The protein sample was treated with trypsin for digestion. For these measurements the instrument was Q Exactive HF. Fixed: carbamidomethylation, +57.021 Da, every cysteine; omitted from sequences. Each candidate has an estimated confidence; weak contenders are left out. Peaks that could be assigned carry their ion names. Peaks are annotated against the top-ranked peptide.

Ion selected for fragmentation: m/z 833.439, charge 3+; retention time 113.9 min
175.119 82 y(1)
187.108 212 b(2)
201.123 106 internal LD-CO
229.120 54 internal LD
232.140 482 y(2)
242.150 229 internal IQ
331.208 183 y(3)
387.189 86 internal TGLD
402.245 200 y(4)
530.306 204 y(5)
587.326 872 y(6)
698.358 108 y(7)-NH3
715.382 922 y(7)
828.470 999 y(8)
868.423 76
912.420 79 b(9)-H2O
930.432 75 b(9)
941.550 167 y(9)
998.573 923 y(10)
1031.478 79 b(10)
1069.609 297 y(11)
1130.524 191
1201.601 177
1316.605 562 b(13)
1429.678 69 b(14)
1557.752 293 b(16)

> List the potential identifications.
  SVFDSVHSATGLDLAGIIQGQAVGR (high, 99%)

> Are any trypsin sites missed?
Missed cleavages: none.

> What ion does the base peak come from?
The ion y(8) gives the peak at m/z 828.470; it corresponds to the last 8 residues (IQGQAVGR), charge 1+.

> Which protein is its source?
SPFH domain-containing protein (PWF71_03425, A0AAJ5VCI7, Microbacterium maritypicum), residues 474 to 498 (not unique: other genes encoding it, 3).